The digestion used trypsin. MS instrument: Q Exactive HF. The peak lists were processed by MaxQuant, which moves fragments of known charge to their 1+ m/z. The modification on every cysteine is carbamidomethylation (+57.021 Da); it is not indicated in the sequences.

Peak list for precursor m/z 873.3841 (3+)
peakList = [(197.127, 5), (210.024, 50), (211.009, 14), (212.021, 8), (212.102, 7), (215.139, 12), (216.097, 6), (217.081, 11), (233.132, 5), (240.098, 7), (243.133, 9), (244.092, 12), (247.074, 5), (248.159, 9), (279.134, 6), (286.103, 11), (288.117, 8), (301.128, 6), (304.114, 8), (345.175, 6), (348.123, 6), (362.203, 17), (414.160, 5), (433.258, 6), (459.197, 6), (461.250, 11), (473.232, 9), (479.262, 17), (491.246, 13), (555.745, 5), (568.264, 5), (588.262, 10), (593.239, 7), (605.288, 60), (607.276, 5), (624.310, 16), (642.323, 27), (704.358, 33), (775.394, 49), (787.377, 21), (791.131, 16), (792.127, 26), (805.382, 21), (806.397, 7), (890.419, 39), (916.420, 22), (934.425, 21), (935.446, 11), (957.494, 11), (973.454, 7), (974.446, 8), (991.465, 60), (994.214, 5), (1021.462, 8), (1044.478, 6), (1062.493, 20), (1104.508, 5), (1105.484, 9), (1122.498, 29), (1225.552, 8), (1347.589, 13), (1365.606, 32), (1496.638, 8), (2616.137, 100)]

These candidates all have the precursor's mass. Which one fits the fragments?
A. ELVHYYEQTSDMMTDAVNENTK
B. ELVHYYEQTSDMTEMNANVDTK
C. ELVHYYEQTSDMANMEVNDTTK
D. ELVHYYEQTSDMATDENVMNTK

The answer is A, ELVHYYEQTSDMMTDAVNENTK. Matching b and y ions: 17 for A, 11 for B, 11 for C and 11 for D.

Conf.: near certain
Fragment annotation: y5+ = 605.288, y9+ = 991.465, y7+ = 775.394, y8+ = 890.419, y6+ = 704.358, b11+ = 1365.606, y10+ = 1122.498, b5+ = 642.323, b7-H2O+ = 916.420, b7+ = 934.425, b6+ = 805.382, b6-H2O+ = 787.377, b8+ = 1062.493, b4+ = 479.262, y3+ = 362.203, b5-H2O+ = 624.310, y4+ = 491.246, b11-H2O+ = 1347.589, a2+ = 215.139, internal NE = 244.092, internal TD = 217.081, b4-H2O+ = 461.250, internal TSD-H2O = 286.103, y5-NH3+ = 588.262, y2+ = 248.159, y4-H2O+ = 473.232, y10-NH3+ = 1105.484, b2+ = 243.133, internal TDA = 288.117, b12+ = 1496.638, internal TSD = 304.114, y9-NH3+ = 974.446, y9-H2O+ = 973.454, y3-NH3+ = 345.175, internal MTD = 348.123, internal HY = 301.128, internal NT = 216.097, b8-H2O+ = 1044.478, internal DM = 247.074, y10-H2O+ = 1104.508